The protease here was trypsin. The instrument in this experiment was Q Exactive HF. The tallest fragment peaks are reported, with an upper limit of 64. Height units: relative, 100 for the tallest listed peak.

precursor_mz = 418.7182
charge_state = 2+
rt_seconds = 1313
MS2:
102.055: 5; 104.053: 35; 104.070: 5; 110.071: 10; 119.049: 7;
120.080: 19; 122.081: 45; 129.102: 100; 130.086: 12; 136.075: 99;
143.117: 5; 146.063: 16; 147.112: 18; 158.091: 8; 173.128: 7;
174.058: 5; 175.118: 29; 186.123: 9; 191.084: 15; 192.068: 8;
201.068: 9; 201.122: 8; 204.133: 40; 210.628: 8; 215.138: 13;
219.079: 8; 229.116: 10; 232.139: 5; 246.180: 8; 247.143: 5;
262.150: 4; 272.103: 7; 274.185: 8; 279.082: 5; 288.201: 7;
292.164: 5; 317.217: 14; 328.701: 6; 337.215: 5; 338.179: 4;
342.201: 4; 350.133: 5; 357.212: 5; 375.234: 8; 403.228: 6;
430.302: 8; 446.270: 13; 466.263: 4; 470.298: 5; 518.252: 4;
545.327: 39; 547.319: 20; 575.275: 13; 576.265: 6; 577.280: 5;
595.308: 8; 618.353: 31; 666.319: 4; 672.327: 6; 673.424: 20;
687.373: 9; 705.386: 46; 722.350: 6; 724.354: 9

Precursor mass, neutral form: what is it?
Multiplying (m/z − 1.00728) by 2 gives a neutral mass of 835.422 Da.

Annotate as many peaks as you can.
y1 175.118
y2 262.150
y3 375.234
y4 446.270
y5 547.319
y6 618.353
y7 705.386
b2 219.079
y1-NH3 158.091
y7-H2O 687.373
b2-H2O 201.068
b3-H2O 272.103
a2 191.084
int ATAL 357.212
imm M 104.053

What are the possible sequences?
MSATALSR [confident, 98%]